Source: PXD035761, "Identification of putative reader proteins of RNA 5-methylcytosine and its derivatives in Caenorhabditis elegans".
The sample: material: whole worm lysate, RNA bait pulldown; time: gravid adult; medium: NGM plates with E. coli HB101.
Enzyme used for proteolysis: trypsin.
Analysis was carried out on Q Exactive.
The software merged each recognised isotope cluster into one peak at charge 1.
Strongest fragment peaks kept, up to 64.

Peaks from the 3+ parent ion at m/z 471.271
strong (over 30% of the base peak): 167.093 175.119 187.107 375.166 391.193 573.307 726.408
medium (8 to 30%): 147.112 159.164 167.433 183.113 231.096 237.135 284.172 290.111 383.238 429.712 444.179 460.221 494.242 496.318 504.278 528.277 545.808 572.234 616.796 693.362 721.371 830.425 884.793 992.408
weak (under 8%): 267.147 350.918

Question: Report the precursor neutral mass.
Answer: Subtract 1.00728 from the m/z and multiply the result by 3: 1410.791 Da.

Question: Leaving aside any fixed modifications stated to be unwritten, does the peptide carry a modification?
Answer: No reportable modification.

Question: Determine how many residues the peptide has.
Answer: A total of 12 residues.

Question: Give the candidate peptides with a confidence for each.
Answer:
#1 KMEALITELVHK (prob. 99%)

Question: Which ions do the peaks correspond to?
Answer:
147.11	y1
267.15	y2-NH3
284.17	y2
383.24	y3
460.22	b4
496.32	y4
573.31	b5
726.41	y6

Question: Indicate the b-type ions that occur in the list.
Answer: b4 and b5.

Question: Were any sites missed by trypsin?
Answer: missed=1; after K1.